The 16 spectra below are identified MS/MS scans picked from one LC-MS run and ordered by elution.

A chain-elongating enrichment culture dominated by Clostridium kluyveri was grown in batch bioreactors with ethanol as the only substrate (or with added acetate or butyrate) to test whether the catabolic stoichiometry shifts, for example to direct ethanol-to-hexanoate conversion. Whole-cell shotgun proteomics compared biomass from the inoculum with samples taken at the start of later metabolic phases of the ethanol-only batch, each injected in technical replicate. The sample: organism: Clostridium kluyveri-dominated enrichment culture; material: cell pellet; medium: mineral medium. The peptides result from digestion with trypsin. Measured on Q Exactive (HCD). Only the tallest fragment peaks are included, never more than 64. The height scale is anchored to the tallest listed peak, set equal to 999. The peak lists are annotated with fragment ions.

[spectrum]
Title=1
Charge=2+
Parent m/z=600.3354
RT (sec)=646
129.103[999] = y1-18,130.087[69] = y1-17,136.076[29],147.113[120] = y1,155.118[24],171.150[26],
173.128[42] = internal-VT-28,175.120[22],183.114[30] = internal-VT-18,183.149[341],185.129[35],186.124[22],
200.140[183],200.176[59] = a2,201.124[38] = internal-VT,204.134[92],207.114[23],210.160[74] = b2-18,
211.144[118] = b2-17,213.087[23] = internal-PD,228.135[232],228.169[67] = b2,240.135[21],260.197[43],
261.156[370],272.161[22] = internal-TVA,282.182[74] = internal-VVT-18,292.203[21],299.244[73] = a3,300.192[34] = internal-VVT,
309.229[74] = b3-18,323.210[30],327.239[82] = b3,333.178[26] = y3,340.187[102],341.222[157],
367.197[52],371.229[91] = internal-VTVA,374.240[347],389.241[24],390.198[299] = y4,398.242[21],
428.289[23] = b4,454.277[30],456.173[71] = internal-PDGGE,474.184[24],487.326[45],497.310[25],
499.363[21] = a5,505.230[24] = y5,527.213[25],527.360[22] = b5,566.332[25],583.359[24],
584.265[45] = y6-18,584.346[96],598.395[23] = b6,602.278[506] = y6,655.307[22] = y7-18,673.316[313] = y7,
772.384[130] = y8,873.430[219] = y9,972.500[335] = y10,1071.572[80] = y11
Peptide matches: {"KVVTVAPDGGEK": "very high"}
Modifications: none
Molecular formula: C52H90N14O18
Precursor mass error: +0.4 ppm
Cleavages seen: 10 of 11
Neutral mass: 1198.656 Da

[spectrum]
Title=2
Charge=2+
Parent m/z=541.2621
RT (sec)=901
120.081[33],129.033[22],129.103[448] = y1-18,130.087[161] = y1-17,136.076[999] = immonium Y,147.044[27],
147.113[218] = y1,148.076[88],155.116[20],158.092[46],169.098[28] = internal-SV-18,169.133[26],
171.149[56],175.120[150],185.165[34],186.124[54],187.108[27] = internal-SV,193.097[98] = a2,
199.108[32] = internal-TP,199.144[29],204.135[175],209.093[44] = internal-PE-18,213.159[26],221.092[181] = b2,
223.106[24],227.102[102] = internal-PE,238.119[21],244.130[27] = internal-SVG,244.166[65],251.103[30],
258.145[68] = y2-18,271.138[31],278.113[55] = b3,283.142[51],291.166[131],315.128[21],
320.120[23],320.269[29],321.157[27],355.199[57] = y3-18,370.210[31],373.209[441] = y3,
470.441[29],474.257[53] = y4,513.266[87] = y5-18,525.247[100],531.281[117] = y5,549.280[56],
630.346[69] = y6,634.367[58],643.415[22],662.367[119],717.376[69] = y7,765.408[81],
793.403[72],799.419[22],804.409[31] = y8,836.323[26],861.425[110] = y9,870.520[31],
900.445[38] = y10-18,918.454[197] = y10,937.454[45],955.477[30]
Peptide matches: {"YGGSSVGTPEK": "very high"}
Modifications: none
Molecular formula: C46H72N12O18
Precursor mass error: +0.8 ppm
Cleavages seen: 9 of 10
Neutral mass: 1080.510 Da

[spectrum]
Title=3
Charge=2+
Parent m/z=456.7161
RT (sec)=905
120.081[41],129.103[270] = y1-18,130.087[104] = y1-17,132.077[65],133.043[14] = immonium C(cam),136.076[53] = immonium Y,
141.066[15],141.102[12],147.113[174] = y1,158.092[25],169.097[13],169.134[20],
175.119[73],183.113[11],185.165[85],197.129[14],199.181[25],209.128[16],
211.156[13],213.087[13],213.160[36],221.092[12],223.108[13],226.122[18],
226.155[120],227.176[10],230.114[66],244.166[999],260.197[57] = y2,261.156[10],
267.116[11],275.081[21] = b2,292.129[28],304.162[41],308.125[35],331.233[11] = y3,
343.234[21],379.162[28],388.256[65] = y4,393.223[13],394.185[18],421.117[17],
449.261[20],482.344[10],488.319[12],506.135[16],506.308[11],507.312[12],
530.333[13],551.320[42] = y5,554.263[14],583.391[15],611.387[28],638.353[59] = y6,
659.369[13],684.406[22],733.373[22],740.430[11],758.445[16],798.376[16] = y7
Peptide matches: {"NC(+57.02)SYGAIK": "very high"}
Modifications: carbamidomethylation on C2
Molecular formula: C38H61N11O13S
Precursor mass error: +0.6 ppm
Cleavages seen: 7 of 7
Neutral mass: 911.418 Da

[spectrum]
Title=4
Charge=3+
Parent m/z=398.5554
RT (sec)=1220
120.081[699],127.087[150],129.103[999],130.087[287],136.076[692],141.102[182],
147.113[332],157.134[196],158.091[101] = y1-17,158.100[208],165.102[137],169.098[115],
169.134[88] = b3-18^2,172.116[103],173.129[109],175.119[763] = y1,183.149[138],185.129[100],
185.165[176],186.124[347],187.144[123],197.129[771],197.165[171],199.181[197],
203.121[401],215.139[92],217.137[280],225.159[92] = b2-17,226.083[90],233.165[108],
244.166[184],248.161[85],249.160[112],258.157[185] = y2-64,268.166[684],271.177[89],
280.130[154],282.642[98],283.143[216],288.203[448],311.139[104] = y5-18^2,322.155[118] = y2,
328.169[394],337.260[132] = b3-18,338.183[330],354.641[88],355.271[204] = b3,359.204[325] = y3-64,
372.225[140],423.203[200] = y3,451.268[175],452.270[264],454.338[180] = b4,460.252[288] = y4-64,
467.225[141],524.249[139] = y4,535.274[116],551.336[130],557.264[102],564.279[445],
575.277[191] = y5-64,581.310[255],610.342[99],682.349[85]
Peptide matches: {"KLLVTDTTM(+15.99)R": "high"}
Modifications: oxidation on M9
Molecular formula: C50H92N14O17S
Precursor mass error: -3.5 ppm
Cleavages seen: 6 of 9
Neutral mass: 1192.644 Da

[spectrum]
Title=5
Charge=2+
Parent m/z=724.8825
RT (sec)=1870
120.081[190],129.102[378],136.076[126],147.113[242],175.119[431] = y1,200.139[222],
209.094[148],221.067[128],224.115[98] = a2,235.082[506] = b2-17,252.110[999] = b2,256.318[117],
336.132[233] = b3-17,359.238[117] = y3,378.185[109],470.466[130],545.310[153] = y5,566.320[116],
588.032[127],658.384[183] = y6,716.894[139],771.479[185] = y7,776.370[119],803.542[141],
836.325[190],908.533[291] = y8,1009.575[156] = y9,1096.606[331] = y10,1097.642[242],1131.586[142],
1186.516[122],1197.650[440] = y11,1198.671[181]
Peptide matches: {"NHTSTHLLGEALR": "very high"}
Modifications: none
Molecular formula: C61H101N21O20
Precursor mass error: -1.9 ppm
Cleavages seen: 9 of 12
Neutral mass: 1447.750 Da

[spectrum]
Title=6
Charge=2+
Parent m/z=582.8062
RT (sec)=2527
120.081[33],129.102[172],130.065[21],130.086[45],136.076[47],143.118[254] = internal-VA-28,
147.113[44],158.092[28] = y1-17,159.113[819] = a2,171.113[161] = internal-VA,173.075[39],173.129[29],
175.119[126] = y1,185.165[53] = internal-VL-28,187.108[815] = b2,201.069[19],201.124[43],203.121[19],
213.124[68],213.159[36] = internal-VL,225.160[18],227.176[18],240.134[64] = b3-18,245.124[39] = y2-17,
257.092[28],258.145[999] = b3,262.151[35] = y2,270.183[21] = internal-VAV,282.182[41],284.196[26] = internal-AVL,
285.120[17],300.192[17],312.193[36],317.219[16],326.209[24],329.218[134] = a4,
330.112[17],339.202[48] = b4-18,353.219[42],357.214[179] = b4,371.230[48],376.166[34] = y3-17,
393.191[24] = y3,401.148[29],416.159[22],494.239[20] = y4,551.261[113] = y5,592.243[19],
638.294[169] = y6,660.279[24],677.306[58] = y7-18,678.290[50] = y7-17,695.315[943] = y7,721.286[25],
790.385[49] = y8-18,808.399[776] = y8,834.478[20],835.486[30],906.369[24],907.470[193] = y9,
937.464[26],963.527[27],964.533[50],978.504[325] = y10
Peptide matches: {"SVAVLGSGTMSR": "very high"}
Modifications: none
Molecular formula: C47H85N15O17S
Precursor mass error: +0.8 ppm
Cleavages seen: 10 of 11
Neutral mass: 1163.598 Da

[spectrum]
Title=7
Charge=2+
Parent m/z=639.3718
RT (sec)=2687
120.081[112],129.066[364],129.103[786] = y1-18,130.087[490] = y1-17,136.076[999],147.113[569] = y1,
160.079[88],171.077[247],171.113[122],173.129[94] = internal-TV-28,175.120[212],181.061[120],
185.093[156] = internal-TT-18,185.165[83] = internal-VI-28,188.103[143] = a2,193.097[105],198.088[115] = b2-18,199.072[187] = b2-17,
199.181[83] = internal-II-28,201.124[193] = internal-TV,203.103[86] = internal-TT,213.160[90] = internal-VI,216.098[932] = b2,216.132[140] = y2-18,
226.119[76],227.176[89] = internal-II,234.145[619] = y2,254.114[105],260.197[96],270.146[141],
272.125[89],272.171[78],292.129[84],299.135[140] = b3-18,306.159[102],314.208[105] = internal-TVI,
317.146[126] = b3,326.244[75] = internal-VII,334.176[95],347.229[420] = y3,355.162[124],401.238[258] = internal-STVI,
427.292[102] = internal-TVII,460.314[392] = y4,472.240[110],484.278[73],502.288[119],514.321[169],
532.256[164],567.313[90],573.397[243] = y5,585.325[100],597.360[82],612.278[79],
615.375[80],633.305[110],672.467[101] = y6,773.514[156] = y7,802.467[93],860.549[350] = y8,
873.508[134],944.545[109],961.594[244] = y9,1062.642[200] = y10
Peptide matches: {"TNTTSTVIIISK": "very high"}
Modifications: none
Molecular formula: C55H100N14O20
Precursor mass error: +4.1 ppm
Cleavages seen: 10 of 11
Neutral mass: 1276.729 Da
Looks chimeric with: IGYAAADKDIIK [z=2] - 171.113 (b2) | 260.197 (y2) | 334.176 (b3) | 802.467 (y7) | 873.508 (y8) | 944.545 (y9)

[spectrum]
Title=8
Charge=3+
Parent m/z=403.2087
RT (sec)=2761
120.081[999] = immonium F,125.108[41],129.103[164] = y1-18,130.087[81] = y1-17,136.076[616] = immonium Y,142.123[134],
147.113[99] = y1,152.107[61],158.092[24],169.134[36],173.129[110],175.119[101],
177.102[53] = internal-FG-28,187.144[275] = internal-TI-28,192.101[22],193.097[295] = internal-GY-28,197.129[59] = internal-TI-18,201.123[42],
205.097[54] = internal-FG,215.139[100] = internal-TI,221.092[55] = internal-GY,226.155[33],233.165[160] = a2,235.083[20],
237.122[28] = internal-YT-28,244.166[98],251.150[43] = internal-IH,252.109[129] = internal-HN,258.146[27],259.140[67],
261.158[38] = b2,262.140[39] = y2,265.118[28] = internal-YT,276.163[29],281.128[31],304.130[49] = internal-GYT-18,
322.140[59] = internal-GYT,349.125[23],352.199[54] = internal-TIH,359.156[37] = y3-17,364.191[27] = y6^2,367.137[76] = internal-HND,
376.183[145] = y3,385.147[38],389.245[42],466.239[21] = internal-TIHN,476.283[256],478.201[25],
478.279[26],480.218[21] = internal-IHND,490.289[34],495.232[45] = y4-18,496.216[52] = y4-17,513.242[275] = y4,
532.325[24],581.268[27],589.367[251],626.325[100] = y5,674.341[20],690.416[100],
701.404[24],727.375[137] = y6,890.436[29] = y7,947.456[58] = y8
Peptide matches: {"IFGYTIHNDK": "very high"}
Modifications: none
Molecular formula: C56H82N14O16
Precursor mass error: +0.8 ppm
Cleavages seen: 8 of 9
Neutral mass: 1206.604 Da

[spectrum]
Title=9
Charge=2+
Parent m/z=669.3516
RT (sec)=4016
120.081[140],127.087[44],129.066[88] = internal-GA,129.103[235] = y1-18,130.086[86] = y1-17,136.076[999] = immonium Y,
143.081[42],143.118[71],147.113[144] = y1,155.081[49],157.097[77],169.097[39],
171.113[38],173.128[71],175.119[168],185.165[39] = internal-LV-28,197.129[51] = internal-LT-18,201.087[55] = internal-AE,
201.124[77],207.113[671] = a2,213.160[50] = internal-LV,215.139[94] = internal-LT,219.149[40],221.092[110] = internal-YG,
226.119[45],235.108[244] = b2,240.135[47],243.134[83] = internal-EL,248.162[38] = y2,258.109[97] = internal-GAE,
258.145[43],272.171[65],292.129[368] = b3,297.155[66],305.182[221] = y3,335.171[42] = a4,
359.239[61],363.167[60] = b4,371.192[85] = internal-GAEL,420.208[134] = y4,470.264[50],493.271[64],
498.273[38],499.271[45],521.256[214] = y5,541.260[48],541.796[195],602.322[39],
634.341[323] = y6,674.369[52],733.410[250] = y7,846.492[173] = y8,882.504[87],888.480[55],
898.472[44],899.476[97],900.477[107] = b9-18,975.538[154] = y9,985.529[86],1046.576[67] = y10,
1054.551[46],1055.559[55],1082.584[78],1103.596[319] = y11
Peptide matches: {"AYGAELVLTDGTK": "very high"}
Modifications: none
Molecular formula: C59H96N14O21
Precursor mass error: +0.9 ppm
Cleavages seen: 11 of 12
Neutral mass: 1336.689 Da

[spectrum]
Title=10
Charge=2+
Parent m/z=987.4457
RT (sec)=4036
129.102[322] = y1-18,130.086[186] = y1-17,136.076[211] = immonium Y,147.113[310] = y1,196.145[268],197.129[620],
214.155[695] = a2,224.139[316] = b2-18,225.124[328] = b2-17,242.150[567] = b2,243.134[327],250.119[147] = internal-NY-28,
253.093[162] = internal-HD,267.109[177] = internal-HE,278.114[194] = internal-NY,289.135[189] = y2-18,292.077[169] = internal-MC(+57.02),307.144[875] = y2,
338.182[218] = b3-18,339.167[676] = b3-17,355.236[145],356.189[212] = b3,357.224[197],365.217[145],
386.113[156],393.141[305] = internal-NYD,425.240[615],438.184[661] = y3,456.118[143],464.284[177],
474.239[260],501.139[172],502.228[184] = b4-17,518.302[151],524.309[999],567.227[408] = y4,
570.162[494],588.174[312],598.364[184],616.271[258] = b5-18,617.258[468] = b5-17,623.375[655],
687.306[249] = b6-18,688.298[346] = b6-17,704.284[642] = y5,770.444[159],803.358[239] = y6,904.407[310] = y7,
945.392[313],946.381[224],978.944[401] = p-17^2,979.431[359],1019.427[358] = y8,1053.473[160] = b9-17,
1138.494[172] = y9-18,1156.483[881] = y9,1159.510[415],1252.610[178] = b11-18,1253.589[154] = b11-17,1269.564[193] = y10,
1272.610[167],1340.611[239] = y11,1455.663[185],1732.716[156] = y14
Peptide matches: {"QLNYDAIHDTVHEMC(+57.02)K": "very high"}
Modifications: carbamidomethylation on C15
Molecular formula: C83H128N24O28S2
Precursor mass error: -0.1 ppm
Cleavages seen: 13 of 15
Neutral mass: 1972.877 Da

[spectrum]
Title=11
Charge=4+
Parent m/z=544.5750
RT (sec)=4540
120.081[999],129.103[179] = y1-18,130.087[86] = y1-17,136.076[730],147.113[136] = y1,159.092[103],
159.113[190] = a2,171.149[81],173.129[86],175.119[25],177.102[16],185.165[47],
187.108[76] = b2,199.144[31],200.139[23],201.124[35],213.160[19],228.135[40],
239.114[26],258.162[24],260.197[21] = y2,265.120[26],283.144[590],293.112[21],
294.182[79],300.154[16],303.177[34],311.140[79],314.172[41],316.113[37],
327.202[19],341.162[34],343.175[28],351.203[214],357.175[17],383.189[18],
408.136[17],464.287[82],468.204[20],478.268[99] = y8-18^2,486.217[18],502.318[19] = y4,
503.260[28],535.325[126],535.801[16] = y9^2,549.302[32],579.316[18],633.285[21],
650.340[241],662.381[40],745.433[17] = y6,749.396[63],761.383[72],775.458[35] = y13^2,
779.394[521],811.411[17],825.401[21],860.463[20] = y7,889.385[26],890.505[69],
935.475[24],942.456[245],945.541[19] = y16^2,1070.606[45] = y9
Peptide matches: {"VSVLNIHTIKPIDKDEIIK": "high"}
Modifications: none
Molecular formula: C99H171N25O29
Precursor mass error: +1.6 ppm
Cleavages seen: 9 of 18
Neutral mass: 2174.271 Da

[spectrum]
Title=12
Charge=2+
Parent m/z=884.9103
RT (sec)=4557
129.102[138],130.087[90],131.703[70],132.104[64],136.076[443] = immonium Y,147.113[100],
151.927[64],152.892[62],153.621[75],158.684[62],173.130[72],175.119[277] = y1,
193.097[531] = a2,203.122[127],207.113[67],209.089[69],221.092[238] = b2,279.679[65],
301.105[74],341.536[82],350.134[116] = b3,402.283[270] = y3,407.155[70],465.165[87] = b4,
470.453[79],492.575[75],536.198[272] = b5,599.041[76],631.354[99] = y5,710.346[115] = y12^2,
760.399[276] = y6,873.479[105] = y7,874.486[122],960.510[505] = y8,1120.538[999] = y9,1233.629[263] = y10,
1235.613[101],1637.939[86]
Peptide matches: {"GYEDAIC(+57.02)SIENDKVR": "very high"}
Modifications: carbamidomethylation on C7
Molecular formula: C73H117N21O28S
Precursor mass error: -2.1 ppm
Cleavages seen: 11 of 14
Neutral mass: 1767.806 Da

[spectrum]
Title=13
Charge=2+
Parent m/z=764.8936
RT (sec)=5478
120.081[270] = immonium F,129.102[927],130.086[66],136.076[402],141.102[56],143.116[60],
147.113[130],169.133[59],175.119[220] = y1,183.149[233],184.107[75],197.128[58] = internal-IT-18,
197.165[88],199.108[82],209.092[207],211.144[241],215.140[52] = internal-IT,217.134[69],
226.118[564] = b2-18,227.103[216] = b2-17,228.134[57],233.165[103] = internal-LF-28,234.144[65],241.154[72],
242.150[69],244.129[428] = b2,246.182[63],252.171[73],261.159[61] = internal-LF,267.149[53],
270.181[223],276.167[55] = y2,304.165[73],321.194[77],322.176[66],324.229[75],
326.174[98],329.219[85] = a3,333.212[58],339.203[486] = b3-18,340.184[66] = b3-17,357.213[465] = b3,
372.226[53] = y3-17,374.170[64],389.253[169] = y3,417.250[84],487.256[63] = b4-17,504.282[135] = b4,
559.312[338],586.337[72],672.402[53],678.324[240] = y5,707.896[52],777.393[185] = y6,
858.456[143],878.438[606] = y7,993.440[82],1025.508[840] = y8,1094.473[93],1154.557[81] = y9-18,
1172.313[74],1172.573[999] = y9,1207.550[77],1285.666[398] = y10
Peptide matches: {"DKLFFTVC(+57.02)EITR": "very high"}
Modifications: carbamidomethylation on C8
Molecular formula: C69H109N17O20S
Precursor mass error: -1.9 ppm
Cleavages seen: 9 of 11
Neutral mass: 1527.773 Da

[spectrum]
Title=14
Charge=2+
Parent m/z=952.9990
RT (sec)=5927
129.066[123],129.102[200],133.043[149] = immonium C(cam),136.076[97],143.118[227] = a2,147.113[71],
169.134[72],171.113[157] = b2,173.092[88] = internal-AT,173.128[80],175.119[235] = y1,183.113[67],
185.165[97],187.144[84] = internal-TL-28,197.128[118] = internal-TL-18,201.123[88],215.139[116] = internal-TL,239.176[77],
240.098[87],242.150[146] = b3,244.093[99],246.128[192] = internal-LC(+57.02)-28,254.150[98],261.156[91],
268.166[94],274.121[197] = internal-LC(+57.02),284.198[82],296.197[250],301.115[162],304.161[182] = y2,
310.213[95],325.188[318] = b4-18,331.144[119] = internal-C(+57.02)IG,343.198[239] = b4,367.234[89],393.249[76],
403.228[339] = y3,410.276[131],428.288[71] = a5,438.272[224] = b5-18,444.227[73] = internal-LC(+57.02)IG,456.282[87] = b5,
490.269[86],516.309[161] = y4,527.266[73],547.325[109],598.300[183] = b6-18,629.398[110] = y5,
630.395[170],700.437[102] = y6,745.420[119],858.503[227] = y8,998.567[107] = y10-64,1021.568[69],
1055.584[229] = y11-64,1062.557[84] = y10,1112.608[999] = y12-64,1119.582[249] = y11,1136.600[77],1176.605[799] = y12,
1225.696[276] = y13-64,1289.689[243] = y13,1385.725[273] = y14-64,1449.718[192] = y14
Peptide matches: {"GLATLC(+57.02)IGGGM(+15.99)GTALIVER": "very high"}
Modifications: carbamidomethylation on C6 and oxidation on M11
Molecular formula: C80H141N23O26S2
Precursor mass error: -1.3 ppm
Cleavages seen: 15 of 18
Neutral mass: 1903.983 Da

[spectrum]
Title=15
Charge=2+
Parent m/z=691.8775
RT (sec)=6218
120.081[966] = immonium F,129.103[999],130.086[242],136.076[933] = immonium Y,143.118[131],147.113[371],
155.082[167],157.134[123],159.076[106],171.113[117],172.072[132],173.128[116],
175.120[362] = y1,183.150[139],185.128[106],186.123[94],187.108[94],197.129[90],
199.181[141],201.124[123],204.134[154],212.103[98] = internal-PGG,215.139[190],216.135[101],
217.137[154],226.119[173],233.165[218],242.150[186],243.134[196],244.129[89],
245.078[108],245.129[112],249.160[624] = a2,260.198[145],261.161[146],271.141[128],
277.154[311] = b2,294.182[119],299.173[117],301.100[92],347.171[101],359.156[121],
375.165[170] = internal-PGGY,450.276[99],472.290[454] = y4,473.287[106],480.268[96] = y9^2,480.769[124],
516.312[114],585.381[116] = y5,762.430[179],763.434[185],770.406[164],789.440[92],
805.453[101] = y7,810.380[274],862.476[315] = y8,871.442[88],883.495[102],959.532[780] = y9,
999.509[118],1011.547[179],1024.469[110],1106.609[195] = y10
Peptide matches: {"YIFPGGYIPSIR": "very high"}
Modifications: none
Molecular formula: C68H99N15O16
Precursor mass error: +0.7 ppm
Cleavages seen: 7 of 11
Neutral mass: 1381.740 Da

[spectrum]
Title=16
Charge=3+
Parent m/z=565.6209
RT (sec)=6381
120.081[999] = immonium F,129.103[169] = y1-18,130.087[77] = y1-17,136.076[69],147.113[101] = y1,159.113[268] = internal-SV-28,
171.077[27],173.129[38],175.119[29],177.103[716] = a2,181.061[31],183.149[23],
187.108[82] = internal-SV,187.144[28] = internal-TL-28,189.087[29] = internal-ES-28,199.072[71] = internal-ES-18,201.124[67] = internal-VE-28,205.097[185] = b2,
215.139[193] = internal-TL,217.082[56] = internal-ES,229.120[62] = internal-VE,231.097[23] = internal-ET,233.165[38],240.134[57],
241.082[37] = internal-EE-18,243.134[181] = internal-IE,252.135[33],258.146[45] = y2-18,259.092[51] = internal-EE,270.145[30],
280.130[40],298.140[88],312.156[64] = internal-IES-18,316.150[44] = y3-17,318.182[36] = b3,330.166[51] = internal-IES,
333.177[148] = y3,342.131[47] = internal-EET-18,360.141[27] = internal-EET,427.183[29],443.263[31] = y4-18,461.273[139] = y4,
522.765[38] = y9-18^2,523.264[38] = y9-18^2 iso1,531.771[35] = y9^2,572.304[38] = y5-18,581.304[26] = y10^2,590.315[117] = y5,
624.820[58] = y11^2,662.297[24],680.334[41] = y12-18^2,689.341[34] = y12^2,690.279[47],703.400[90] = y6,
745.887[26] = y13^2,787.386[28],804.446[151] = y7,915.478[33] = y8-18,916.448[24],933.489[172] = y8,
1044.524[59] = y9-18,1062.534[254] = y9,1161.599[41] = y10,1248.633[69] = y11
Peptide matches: {"GFIESVEETLEKGEK": "very high"}
Modifications: none
Molecular formula: C74H119N17O28
Precursor mass error: -0.1 ppm
Cleavages seen: 12 of 14
Neutral mass: 1693.841 Da